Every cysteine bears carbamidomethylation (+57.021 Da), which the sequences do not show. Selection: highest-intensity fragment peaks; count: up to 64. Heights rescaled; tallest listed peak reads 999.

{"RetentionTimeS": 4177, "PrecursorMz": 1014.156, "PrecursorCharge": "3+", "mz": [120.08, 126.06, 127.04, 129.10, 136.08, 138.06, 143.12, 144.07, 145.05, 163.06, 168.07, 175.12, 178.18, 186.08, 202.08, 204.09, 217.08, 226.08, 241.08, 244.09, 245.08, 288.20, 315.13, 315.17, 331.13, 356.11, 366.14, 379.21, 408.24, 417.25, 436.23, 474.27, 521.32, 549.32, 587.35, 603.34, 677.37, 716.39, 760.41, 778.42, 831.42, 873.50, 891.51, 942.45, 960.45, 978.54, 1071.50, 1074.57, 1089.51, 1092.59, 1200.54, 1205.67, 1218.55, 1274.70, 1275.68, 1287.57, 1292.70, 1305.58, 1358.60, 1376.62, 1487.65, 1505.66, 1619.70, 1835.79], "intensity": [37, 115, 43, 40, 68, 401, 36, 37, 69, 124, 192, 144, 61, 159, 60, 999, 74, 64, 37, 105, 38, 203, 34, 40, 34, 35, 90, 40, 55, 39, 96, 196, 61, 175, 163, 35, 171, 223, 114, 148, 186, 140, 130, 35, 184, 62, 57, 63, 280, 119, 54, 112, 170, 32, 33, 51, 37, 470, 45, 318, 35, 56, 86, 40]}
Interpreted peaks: y1 +R 175.12, y2 +L 288.20, y3 +E 417.25, y4 +G 474.27, y5 +L 587.35, y6 +E 716.39, y7 +D 831.42, y9 +EE 1089.51, y10 +E 1218.55, y11 +S 1305.58, y12 +A 1376.62, y13 +Q[Deamidated] 1505.66, y14 +N 1619.70, y16 +SE 1835.79, b4 436.23, b5 +L 549.32, b6 +Q 677.37, b7 +T 778.42, b8 +I 891.51, b9 +S 978.54, b10 +N 1092.59, b11 +L 1205.67, b11(2+) 603.34, b12 +S 1292.70, y8-H2O 942.45, y9-H2O 1071.50, y10-H2O 1200.54, y11-H2O 1287.57, y12-H2O 1358.60, y13-H2O 1487.65, b7-H2O 760.41, b8-H2O 873.50, b10-H2O 1074.57, b12-H2O 1274.70, b12-NH3 1275.68, a2 143.12, a4 408.24, a5 521.32, int SN 202.08, int SE 217.08, int EN-H2O 226.08, int EN 244.09, int ED 245.08, int NQ[Deamidated]A 315.13, int ISN 315.17, int SEN 331.13, int QHL 379.21
Best match: AVQHLQTISNLSENQ[Deamidated]ASEEEDELGELR [0.90]; else AVQHLQTISNLSEN[Deamidated]QASEEEDELGELR [0.05]
Localization is not certain.
PTMs: deamidation on Q15
Molecular formula: C125H202N36O52
Theoretical neutral mass: 3039.4269 Da
Explained intensity: 65%
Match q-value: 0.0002
Protein match: Protein phosphatase 1 regulatory subunit 1B (Ppp1r1b, Q60829)
Taxon: Mus musculus
Measured neutral mass: 3039.446 Da
Stretches of unproven order: A1-H4

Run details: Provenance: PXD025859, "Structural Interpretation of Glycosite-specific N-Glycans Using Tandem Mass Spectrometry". Recorded for this sample: organism: Mus musculus; material: brain; treatment: sialidase. Digested with trypsin. Peptides were fragmented with HCD and the spectra were recorded on Orbitrap Fusion Lumos.